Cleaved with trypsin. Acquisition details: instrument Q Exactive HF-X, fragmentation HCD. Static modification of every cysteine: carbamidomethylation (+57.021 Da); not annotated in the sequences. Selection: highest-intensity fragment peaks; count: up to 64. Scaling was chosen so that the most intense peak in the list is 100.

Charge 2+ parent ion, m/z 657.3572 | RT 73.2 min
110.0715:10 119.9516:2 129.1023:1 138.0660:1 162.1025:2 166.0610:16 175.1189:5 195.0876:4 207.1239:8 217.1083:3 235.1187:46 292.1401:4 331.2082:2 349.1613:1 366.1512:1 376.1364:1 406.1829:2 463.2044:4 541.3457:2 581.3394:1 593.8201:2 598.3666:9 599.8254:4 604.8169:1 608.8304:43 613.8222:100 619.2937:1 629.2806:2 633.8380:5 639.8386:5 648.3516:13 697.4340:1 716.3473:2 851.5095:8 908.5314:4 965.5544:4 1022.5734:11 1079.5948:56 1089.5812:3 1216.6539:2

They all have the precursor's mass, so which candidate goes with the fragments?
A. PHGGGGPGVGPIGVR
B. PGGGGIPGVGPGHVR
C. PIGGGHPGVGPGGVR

Choice A (PHGGGGPGVGPIGVR). b and y ions matched: 18 for A, 3 for B and 4 for C.

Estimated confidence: almost certain, 99%
Annotation: 110.0715 (imm. H) | 175.1189 (y1) | 195.0876 (int HG) | 207.1239 (a2) | 217.1083 (b2-H2O) | 235.1187 (b2) | 292.1401 (b3) | 331.2082 (y3) | 349.1613 (b4) | 406.1829 (b5) | 463.2044 (b6) | 541.3457 (y5) | 581.3394 (y6-NH3) | 598.3666 (y6) | 608.8304 (y14^2) | 648.3516 (precursor-H2O^2) | 697.4340 (y7) | 716.3473 (b9) | 851.5095 (y9) | 908.5314 (y10) | 965.5544 (y11) | 1022.5734 (y12) | 1079.5948 (y13) | 1216.6539 (y14)